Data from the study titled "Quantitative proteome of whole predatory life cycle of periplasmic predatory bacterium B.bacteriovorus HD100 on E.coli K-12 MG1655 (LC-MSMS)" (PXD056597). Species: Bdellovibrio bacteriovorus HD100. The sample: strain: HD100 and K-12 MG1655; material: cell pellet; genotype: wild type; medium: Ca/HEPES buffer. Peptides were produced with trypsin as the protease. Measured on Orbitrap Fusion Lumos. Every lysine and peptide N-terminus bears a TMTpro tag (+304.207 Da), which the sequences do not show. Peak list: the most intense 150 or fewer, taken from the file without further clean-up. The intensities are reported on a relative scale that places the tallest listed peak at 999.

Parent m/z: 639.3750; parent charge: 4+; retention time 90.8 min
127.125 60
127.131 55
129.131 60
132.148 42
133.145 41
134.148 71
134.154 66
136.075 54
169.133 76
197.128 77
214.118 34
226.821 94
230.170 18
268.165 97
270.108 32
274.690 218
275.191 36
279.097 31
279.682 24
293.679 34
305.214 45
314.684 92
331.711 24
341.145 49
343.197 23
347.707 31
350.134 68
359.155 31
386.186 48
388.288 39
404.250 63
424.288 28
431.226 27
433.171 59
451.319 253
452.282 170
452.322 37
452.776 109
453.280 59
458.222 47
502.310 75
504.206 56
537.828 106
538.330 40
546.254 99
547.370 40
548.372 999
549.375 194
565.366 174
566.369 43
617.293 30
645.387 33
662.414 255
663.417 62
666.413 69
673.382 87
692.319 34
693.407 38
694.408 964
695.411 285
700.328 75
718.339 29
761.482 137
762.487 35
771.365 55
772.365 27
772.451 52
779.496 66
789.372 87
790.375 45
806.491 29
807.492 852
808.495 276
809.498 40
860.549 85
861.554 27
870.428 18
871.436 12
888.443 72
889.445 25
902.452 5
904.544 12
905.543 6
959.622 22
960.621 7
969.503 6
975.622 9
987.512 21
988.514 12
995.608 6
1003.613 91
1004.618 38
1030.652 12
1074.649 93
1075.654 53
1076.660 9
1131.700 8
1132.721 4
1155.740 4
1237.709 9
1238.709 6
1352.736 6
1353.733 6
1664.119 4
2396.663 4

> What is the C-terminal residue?
Lysine, i.e. K.

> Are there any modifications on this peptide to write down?
No.

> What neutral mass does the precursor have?
In daltons, 2553.471, from (m/z − 1.00728) × 4.

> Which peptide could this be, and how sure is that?
FLELPVAYDATAVVVNPK (0.99)

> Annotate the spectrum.
m/z 127.13: tag reporter
m/z 127.13: tag reporter
m/z 129.13: tag reporter
m/z 132.15: tag reporter
m/z 133.15: tag reporter
m/z 134.15: tag reporter
m/z 134.15: tag reporter
m/z 136.08: Imm-Y
m/z 169.13: internal-PV-CO
m/z 197.13: internal-PV
m/z 214.12: internal-VN
m/z 268.17: internal-PVA
m/z 274.69: y2^2
m/z 275.19: y2^2 M+1
m/z 279.10: internal-YD
m/z 305.21: tag ion
m/z 331.71: y3^2
m/z 343.20: internal-ATAV
m/z 350.13: internal-AYD
m/z 359.16: internal-DATA
m/z 424.29: a1
m/z 431.23: internal-PVAY
m/z 451.32: y1
m/z 452.28: b1
m/z 452.32: y1 M+1
m/z 546.25: internal-PVAYD
m/z 548.37: y2
m/z 549.38: y2 M+1
m/z 565.37: b2
m/z 566.37: b2 M+1
m/z 617.29: internal-PVAYDA
m/z 645.39: y3-NH3
m/z 662.41: y3
m/z 663.42: y3 M+1
m/z 666.41: a3
m/z 694.41: b3
m/z 695.41: b3 M+1
m/z 761.48: y4
m/z 762.49: y4 M+1
m/z 779.50: a4
m/z 807.49: b4
m/z 808.50: b4 M+1
m/z 809.50: b4 M+2
m/z 860.55: y5
m/z 861.55: y5 M+1
m/z 904.54: b5
m/z 905.54: b5 M+1
m/z 959.62: y6
m/z 960.62: y6 M+1
m/z 975.62: a6
m/z 1003.61: b6
m/z 1004.62: b6 M+1
m/z 1030.65: y7
m/z 1074.65: b7
m/z 1075.65: b7 M+1
m/z 1076.66: b7 M+2
m/z 1131.70: y8
m/z 1237.71: b8
m/z 1238.71: b8 M+1
m/z 1352.74: b9
m/z 1353.73: b9 M+1

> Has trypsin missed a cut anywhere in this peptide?
No site was missed.

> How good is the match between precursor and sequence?
m/z calculated: 639.3749. Resulting error: +0.2 ppm.

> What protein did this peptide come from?
Phosphate-binding protein (pstS, Q6MMH3), residues 97 to 114.